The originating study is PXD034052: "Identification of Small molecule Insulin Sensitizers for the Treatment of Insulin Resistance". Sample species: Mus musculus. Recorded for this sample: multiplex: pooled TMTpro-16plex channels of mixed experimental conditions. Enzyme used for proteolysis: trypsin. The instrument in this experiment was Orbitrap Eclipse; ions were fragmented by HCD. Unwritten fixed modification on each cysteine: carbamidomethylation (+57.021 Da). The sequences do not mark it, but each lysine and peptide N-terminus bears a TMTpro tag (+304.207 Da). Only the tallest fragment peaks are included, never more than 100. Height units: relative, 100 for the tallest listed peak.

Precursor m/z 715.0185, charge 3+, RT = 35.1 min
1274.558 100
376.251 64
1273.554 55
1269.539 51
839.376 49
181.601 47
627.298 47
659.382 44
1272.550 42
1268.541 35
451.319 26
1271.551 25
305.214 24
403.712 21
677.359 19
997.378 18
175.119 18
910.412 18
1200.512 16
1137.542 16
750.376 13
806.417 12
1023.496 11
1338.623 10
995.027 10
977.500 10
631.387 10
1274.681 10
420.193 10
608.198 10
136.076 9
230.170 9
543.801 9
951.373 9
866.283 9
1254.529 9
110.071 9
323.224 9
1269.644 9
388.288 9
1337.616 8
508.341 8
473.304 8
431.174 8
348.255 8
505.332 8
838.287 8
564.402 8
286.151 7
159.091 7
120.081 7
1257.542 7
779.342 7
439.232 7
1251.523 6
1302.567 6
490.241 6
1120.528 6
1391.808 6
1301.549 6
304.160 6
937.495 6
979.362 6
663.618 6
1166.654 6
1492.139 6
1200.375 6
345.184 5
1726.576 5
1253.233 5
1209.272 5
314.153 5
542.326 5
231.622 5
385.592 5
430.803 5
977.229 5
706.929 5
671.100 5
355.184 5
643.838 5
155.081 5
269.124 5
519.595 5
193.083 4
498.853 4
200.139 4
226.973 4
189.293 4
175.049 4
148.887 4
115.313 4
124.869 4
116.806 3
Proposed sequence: APWM[Oxidation]AENLAPDHWER
Confidence: near certain
Precursor mass error: +2.8 ppm; Explained intensity: 33%; Backbone bonds with an ion: 12 of 14; Protein match: Major histocompatibility complex class I-related protein 1 (Mr1, Q8HWB0); Position in protein: 65-79; Protein's organism: Mus musculus; Observed mass: 2142.034 Da
Peaks accounted for:
376.251	b1
839.376	y6
627.298	y4
659.382	b3
305.214	intact tag
175.119	y1
910.412	y7
1137.542	y9
806.417	b4
1023.496	y8
1338.623	y11 13C
631.387	a3
420.193	y6²⁺
110.071	immonium H
1337.616	y11
473.304	b2
431.174	int PWM[Oxidation]
348.255	a1
286.151	y2-H2O
159.091	immonium W
490.241	y3
304.160	y2
314.153	y4²⁺